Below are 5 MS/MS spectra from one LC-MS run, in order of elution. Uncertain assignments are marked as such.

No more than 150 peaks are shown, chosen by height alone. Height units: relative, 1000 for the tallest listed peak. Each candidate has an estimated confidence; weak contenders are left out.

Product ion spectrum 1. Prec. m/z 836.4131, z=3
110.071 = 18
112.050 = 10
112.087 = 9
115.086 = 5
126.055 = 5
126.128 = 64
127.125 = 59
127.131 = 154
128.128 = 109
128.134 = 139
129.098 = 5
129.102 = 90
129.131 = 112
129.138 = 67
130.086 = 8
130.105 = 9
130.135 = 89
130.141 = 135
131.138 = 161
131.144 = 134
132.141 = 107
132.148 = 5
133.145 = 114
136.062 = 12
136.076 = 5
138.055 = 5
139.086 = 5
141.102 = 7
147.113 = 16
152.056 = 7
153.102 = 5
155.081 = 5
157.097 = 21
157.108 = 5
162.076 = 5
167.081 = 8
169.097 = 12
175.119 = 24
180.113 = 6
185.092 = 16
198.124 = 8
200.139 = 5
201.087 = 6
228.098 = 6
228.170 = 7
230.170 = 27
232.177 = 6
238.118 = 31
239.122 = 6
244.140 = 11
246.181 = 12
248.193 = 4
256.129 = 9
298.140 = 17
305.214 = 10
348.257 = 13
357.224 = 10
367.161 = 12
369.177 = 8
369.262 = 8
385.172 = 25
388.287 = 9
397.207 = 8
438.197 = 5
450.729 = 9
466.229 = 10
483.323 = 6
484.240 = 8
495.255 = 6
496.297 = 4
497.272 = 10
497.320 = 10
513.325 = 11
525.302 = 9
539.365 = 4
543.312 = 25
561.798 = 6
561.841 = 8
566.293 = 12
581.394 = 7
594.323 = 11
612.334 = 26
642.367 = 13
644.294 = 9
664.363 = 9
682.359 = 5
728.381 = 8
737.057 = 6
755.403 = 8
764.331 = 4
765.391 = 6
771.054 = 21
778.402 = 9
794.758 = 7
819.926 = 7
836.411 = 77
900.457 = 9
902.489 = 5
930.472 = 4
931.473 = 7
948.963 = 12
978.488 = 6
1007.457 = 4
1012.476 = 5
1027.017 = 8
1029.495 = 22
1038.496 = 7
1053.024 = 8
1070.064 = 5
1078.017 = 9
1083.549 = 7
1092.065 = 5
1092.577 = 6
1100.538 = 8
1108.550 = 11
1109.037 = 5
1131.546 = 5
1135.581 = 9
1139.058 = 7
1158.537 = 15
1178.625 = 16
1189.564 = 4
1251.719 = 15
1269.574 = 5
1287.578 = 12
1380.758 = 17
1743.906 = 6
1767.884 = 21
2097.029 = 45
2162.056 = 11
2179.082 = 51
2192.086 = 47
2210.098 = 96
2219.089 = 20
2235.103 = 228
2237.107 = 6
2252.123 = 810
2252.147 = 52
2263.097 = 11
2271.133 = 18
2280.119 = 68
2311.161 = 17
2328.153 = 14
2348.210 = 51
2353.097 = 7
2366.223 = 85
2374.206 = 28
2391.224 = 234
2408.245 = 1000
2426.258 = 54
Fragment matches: 175.119 [y1], 369.262 [b1²⁺], 497.320 [b3²⁺], 561.841 [b4²⁺], 1251.719 [b5], 1380.758 [b6], 755.403 [b7²⁺], 819.926 [b8²⁺], 1767.884 [b9], 948.963 [b10²⁺], 1027.017 [b11²⁺], 157.108 [y1-H2O], 244.140 [y2-H3PO4], 357.224 [y3-H3PO4], 513.325 [y4-H3PO4], 642.367 [y5-H3PO4], 900.457 [y7-H3PO4], 450.729 [y7-H3PO4²⁺], 1029.495 [y8-H3PO4], 1158.537 [y9-H3PO4], 1287.578 [y10-H3PO4], 644.294 [y10-H3PO4²⁺], 836.411 [p³⁺], 112.087 [Imm-R-NH3], 305.214 [tag ion], 126.128 [tag reporter], 127.125 [tag reporter], 127.131 [tag reporter], 128.128 [tag reporter], 128.134 [tag reporter], 129.131 [tag reporter], 129.138 [tag reporter], 130.135 [tag reporter], 130.141 [tag reporter], 131.138 [tag reporter], 131.144 [tag reporter], 132.141 [tag reporter], 132.148 [tag reporter], 133.145 [tag reporter]
Match: [TMTpro]-K[TMTpro]QQEEEEEEERLS[Phospho]R (fairly high, 90%)
Modified residues: a TMTpro tag on the N-terminus, a TMTpro tag on K1 and phosphorylation on S13; Calculated mass: 2506.2198 Da; Share of listed intensity explained: 32%; Species: Rattus norvegicus

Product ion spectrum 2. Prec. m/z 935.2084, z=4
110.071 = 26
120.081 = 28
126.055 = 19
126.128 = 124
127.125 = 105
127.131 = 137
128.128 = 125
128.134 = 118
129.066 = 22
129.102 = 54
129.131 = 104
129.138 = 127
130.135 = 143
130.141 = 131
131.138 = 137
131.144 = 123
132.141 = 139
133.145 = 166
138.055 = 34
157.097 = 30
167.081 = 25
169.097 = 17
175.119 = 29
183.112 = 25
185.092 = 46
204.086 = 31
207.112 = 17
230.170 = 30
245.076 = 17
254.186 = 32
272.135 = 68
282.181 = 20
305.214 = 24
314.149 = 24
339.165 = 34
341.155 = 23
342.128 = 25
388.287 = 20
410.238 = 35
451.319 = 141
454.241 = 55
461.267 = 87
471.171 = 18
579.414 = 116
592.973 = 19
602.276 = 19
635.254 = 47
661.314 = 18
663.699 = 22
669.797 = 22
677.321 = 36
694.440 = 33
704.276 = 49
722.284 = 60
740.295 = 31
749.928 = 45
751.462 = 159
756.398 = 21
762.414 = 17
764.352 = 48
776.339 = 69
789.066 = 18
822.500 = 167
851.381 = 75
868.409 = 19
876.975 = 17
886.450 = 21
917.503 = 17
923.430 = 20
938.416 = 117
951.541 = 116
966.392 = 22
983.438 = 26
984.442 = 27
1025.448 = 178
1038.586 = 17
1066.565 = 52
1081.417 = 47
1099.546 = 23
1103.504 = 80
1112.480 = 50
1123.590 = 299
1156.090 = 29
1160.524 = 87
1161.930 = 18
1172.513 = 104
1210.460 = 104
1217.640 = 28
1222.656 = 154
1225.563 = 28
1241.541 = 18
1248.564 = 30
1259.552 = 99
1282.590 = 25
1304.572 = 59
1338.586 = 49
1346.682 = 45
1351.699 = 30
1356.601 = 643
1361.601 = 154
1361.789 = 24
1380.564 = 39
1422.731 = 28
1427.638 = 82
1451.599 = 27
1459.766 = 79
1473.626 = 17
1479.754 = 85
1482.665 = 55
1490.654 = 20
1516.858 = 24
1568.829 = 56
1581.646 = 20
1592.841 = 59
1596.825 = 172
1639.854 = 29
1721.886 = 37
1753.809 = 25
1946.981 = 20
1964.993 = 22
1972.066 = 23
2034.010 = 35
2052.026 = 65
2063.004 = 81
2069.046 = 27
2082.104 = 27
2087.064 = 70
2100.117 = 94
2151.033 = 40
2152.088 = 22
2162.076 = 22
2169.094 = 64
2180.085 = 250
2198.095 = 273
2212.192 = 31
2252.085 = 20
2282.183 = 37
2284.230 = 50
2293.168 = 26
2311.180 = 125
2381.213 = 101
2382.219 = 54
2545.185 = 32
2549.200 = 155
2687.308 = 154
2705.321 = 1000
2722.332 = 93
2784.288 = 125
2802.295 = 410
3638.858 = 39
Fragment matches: 175.119 [y1], 677.321 [y7], 339.165 [y7²⁺], 764.352 [y8], 851.381 [y9], 938.416 [y10], 1025.448 [y11], 1172.513 [y12], 1259.552 [y13], 1356.601 [y14], 1427.638 [y15], 1217.640 [b5], 1346.682 [b6], 1459.766 [b7], 1596.825 [b8], 2198.095 [b14], 1099.546 [b14²⁺], 2311.180 [b15], 1156.090 [b15²⁺], 1241.541 [y13-H2O], 1338.586 [y14-H2O], 669.797 [y14-H2O²⁺], 461.267 [b2-H3PO4], 1361.789 [b7-H3PO4], 749.928 [b8-H3PO4²⁺], 1964.993 [b12-H2O], 1972.066 [b13-H3PO4], 2052.026 [b13-H2O], 2100.117 [b14-H3PO4], 2180.085 [b14-H2O], 2293.168 [b15-H2O], 2284.230 [b16-H3PO4], 1568.829 [a8], 282.181 [internal LAP], 410.238 [internal QLAP], 602.276 [internal PTTSSQ], 1038.586 [internal PK[TMTpro]EELH], 110.071 [Imm-H], 120.081 [Imm-F], 305.214 [tag ion], 126.128 [tag reporter], 127.125 [tag reporter], 127.131 [tag reporter], 128.128 [tag reporter], 128.134 [tag reporter], 129.131 [tag reporter], 129.138 [tag reporter], 130.135 [tag reporter], 130.141 [tag reporter], 131.138 [tag reporter], 131.144 [tag reporter], 132.141 [tag reporter], 133.145 [tag reporter]
Match: [TMTpro]-SS[Phospho]PK[TMTpro]EELHPTTSSQLAPSFSSSSSSSSGPR (medium, 80%); [TMTpro]-S[Phospho]SPK[TMTpro]EELHPTTSSQLAPSFSSSSSSSSGPR (very low, 15%)

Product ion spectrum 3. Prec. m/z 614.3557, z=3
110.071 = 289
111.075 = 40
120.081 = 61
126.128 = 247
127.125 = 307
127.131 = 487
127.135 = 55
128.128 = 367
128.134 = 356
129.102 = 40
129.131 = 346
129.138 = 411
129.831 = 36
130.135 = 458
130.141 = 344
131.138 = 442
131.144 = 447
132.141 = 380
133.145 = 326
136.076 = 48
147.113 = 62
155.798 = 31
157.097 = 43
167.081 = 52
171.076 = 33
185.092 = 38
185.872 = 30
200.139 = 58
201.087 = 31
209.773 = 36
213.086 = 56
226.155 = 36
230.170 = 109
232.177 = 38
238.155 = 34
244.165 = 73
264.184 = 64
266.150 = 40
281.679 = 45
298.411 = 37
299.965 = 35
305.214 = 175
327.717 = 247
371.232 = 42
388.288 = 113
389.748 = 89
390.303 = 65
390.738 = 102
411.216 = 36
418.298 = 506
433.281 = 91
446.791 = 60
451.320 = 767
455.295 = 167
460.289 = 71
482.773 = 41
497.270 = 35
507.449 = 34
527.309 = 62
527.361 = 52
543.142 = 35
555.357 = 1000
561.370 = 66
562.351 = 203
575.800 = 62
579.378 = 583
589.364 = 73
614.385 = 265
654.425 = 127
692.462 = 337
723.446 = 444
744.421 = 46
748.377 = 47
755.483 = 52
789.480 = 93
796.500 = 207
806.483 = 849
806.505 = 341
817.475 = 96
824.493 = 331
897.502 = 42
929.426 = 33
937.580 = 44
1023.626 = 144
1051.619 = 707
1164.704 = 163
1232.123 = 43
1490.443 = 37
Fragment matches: 451.320 [y1], 579.378 [y2], 692.462 [y3], 806.505 [y4], 418.298 [b1], 555.357 [b2], 654.425 [b3], 327.717 [b3²⁺], 411.216 [b4²⁺], 561.370 [y2-H2O], 562.351 [y2-NH3], 281.679 [y2-NH3²⁺], 789.480 [y4-NH3], 723.446 [b4-H3PO4], 824.493 [b5-H3PO4], 937.580 [b6-H3PO4], 1051.619 [b7-H3PO4], 1164.704 [b8-H3PO4], 390.303 [a1], 527.361 [a2], 110.071 [Imm-H], 305.214 [tag ion], 126.128 [tag reporter], 127.125 [tag reporter], 127.131 [tag reporter], 127.135 [tag reporter], 128.128 [tag reporter], 128.134 [tag reporter], 129.131 [tag reporter], 129.138 [tag reporter], 130.135 [tag reporter], 130.141 [tag reporter], 131.138 [tag reporter], 131.144 [tag reporter], 132.141 [tag reporter], 133.145 [tag reporter], 111.075 [Imm-H iso1]
Match: [TMTpro]-LHVS[Phospho]TINLQK[TMTpro] (medium, 70%); [TMTpro]-LHVST[Phospho]INLQK[TMTpro] (very low, 25%)
Species: Rattus norvegicus

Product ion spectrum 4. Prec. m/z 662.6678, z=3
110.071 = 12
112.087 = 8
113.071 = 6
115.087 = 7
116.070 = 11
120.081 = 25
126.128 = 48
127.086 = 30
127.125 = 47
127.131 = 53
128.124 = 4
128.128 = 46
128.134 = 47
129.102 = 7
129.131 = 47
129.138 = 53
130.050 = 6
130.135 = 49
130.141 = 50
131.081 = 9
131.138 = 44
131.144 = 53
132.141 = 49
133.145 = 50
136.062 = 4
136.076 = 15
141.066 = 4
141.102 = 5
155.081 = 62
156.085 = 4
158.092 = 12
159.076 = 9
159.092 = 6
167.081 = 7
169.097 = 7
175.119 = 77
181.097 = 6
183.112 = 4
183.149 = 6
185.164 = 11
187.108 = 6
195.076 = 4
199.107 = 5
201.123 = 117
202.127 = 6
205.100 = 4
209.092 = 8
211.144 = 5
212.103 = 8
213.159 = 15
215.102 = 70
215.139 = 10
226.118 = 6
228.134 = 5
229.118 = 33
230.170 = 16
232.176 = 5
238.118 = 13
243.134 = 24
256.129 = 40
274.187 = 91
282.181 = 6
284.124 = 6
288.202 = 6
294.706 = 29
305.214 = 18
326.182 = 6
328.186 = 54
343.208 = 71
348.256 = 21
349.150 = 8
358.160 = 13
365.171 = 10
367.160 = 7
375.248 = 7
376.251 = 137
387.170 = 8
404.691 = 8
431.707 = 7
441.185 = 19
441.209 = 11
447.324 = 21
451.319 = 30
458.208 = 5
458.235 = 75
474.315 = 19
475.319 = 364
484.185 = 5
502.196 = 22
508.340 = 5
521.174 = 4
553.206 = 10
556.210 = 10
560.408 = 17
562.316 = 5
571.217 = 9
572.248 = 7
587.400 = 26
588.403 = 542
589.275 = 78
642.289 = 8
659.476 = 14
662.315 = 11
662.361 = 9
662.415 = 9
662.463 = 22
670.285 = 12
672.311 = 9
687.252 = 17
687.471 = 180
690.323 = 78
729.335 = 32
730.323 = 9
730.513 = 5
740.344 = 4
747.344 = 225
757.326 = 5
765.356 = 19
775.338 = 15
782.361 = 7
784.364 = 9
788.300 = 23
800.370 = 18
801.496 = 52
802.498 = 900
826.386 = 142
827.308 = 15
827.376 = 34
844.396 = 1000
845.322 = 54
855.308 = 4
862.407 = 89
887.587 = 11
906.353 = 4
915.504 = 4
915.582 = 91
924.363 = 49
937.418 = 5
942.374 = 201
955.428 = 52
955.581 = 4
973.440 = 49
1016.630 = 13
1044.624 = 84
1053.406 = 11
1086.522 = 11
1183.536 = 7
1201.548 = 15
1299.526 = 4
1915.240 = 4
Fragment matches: 175.119 [y1], 274.187 [y2], 441.185 [y3], 556.210 [y4], 687.252 [y5], 788.300 [y6], 845.322 [y7], 942.374 [y8], 1299.526 [y11], 376.251 [b1], 475.319 [b2], 588.403 [b3], 687.471 [b4], 802.498 [b5], 915.582 [b6], 1044.624 [b7], 158.092 [y1-NH3], 343.208 [y3-H3PO4], 458.235 [y4-H3PO4], 589.275 [y5-H3PO4], 690.323 [y6-H3PO4], 747.344 [y7-H3PO4], 827.308 [y7-H2O], 844.396 [y8-H3PO4], 924.363 [y8-H2O], 973.440 [y9-H3PO4], 1053.406 [y9-H2O], 1086.522 [y10-H3PO4], 1201.548 [y11-H3PO4], 348.256 [a1], 447.324 [a2], 560.408 [a3], 659.476 [a4], 887.587 [a6], 1016.630 [a7], 127.086 [internal PG-CO], 131.081 [internal GT-CO], 141.066 [internal GT-H2O], 155.081 [internal PG], 159.076 [internal GT], 185.164 [internal VL-CO], 187.108 [internal VD-CO], 201.123 [internal DL-CO], 213.159 [internal VL], 215.102 [internal VD], 215.139 [internal LE-CO], 229.118 [internal DL], 238.118 [internal PGT-H2O], 243.134 [internal LE], 256.129 [internal PGT], 284.124 [internal EPG], 328.186 [internal LVD], 358.160 [internal DLE], 387.170 [internal PGTM], 502.196 [internal PGTMD], 112.087 [Imm-R-NH3], 305.214 [tag ion], 126.128 [tag reporter], 127.125 [tag reporter], 127.131 [tag reporter], 128.124 [tag reporter], 128.128 [tag reporter], 128.134 [tag reporter], 129.131 [tag reporter], 129.138 [tag reporter], 130.135 [tag reporter], 130.141 [tag reporter], 131.138 [tag reporter], 131.144 [tag reporter], 132.141 [tag reporter], 133.145 [tag reporter], 156.085 [internal PG iso1], 202.127 [internal DL-CO iso1]
Match: [TMTpro]-AVLVDLEPGTMDS[Phospho]VR (high, 99%)
Modified residues: a TMTpro tag on the N-terminus and phosphorylation on S13; Calculated mass: 1984.9865 Da; Share of listed intensity explained: 85%

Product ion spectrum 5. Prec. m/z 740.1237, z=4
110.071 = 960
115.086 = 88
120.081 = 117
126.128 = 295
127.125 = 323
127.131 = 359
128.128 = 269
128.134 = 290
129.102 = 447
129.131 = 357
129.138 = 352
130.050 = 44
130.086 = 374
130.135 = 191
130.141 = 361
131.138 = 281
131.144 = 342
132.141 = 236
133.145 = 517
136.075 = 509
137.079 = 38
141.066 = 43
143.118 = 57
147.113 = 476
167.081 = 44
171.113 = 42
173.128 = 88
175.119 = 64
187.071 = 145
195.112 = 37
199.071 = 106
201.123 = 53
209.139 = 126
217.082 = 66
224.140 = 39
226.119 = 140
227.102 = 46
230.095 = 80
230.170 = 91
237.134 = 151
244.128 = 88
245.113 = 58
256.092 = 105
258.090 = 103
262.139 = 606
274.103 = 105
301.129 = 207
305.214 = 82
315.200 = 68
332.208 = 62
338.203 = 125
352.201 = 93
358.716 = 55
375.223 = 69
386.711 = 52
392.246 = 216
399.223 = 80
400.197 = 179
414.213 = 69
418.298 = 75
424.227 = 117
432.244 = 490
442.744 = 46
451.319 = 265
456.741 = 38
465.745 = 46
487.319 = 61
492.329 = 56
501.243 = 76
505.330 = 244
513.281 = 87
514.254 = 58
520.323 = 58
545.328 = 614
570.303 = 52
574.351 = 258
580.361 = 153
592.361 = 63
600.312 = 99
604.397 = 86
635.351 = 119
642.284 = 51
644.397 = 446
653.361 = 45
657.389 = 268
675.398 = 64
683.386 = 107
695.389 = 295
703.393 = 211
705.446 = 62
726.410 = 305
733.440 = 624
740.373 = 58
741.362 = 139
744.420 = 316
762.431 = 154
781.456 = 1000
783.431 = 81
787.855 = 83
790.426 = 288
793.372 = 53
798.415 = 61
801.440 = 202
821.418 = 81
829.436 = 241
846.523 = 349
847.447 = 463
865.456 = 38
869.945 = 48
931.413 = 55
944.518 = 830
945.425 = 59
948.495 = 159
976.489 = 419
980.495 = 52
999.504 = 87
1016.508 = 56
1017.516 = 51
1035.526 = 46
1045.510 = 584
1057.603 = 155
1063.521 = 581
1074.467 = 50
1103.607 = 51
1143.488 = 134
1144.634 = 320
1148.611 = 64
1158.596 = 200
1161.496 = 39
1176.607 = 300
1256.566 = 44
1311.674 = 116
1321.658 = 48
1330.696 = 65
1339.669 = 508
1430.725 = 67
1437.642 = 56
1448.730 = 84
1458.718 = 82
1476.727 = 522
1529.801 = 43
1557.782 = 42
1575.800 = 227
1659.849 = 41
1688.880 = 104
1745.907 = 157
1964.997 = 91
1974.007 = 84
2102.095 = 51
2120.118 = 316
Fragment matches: 451.319 [y1], 580.361 [y2], 695.389 [y3], 418.298 [b1], 505.330 [b2], 604.397 [b3], 733.440 [b4], 846.523 [b5], 1103.607 [b7], 1659.849 [y13-H3PO4], 487.319 [b2-H2O], 1964.997 [b16-H3PO4], 705.446 [a4], 305.214 [tag ion], 126.128 [tag reporter], 127.125 [tag reporter], 127.131 [tag reporter], 128.128 [tag reporter], 128.134 [tag reporter], 129.131 [tag reporter], 129.138 [tag reporter], 130.135 [tag reporter], 130.141 [tag reporter], 131.138 [tag reporter], 131.144 [tag reporter], 132.141 [tag reporter], 133.145 [tag reporter]
Match: [TMTpro]-LSVEIPC[Carbamidomethyl]PPPVSEADS[Phospho]SIDEK[TMTpro] (very low, 35%); [TMTpro]-LSVEIPC[Carbamidomethyl]PPPVSEADSS[Phospho]IDEK[TMTpro] (very low, 35%); [TMTpro]-LSVEIPC[Carbamidomethyl]PPPVS[Phospho]EADSSIDEK[TMTpro] (very low, 20%)
Species: Rattus norvegicus

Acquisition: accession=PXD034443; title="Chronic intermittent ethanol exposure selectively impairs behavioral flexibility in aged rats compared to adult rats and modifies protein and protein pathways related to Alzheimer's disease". organism=Rattus norvegicus. The sample: material: hippocampus; time: young adult (8 weeks old at start); extract: phosphopeptide enrichment; tmt mix: ethanol gavage and water gavage rats; fraction: 3. Protease for the digest: trypsin. Instrument for these spectra: Q Exactive HF.